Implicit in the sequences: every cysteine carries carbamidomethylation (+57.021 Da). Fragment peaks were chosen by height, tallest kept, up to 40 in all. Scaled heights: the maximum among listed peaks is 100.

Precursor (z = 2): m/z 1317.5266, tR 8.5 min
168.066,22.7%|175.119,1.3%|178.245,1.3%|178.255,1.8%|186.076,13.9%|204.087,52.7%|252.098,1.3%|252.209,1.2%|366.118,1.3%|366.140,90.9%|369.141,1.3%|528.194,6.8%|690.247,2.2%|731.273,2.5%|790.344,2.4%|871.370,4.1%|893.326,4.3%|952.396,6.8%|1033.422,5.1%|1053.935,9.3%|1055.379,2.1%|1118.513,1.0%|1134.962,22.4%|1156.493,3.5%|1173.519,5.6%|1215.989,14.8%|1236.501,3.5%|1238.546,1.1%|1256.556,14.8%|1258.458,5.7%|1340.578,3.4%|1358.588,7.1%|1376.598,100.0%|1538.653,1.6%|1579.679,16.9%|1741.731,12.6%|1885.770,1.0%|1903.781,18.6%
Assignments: none
Likeliest peptide: none found

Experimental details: Material from Homo sapiens was analysed. The enzyme used for digestion was trypsin. Measured on Orbitrap Fusion Lumos (HCD).